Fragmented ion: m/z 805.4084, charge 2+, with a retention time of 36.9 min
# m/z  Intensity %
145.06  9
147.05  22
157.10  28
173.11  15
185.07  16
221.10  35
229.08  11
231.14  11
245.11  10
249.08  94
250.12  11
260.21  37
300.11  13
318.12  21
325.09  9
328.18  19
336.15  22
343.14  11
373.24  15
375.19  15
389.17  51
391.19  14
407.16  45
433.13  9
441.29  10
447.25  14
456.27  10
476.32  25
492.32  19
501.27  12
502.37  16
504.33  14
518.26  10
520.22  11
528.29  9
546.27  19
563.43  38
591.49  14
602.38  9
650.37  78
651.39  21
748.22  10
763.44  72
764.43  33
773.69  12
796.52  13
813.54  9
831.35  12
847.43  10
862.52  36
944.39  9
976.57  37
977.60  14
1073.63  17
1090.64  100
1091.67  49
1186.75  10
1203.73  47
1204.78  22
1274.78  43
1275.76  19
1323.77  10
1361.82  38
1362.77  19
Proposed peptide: M[Oxidation]TSAINNVLSSTDIK [0.99]
PTMs: oxidation on M1
Molecular formula: C66H116N18O26S
Matched intensity: 75%
Bond coverage: 13 of 14
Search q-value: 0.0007
Source protein: GerMN domain-containing protein (Ccel_2460, B8I624)
Position in protein: 106-120
Precursor neutral mass: 1608.802 Da
Order not shown by the fragments: M1-T2
Peak labels: 1090.64 = y(10), 249.08 = b(2), 650.37 = y(6), 763.44 = y(7), 389.17 = b(4)-H2O, 1091.67 = y(10) 13C, 1203.73 = y(11), 407.16 = b(4), 1274.78 = y(12), 1361.82 = y(13), 563.43 = y(5), 260.21 = y(2), 976.57 = y(9), 862.52 = y(8), 221.10 = a(2), 764.43 = y(7) 13C, 476.32 = y(4), 147.05 = y(1), 336.15 = b(3), 1204.78 = y(11) 13C, 318.12 = b(3)-H2O, 651.39 = y(6) 13C, 1275.76 = y(12) 13C, 546.27 = y(5)-NH3, 492.32 = a(5), 1362.77 = y(13) 13C, 375.19 = y(3), 977.60 = y(9) 13C, 796.52 = p-H2O(2+), 231.14 = b(2)-H2O, 520.22 = b(5), 748.22 = b(7), 847.43 = b(8), 602.38 = y(11)(2+)

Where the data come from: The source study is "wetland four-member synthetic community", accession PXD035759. Recorded for this sample: organism: Ruminiclostridium cellulolyticum + Desulfovibrio vulgaris + Methanospirillum hungatei + Methanosaeta concilii; strain: H10 + Hildenborough + JF-1 + GP6; material: cells (quad-culture cell pellet); medium: modified VM medium with 10 g/L cellulose. The peptides come from proteins digested with trypsin. Fragmentation was carried out by HCD, with LTQ Orbitrap Elite as the instrument. Expect fragment mass errors of up to 0.5 m/z.